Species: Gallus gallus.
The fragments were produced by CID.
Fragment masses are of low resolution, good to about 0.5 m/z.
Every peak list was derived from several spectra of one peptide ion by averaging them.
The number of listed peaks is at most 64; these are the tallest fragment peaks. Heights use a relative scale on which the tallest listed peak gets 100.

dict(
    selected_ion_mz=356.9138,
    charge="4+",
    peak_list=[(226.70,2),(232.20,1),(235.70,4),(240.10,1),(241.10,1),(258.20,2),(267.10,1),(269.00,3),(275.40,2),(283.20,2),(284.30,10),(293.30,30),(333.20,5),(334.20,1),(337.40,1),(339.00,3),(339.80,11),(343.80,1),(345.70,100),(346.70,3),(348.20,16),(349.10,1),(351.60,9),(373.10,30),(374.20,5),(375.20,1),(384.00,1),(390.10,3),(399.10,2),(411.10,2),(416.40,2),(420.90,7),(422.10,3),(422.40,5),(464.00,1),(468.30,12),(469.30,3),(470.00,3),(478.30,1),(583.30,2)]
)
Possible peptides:
- C[+57.0215]PDVRPDDHTGR (prob. 0.99)
Modified residues: carbamidomethylation on C1 | Formula: C56H89N21O21S | Protein match: Mucin-5B (MUC5B, Q98UI9)
Peak annotations: 235.70 (y4++), 293.30 (y5++), 333.20 (y3), 345.70 (y9-H2O+++), 351.60 (y9+++), 373.10 (b3), 374.20 (b3 isotope), 420.90 (b7++), 468.30 (y8-H2O++)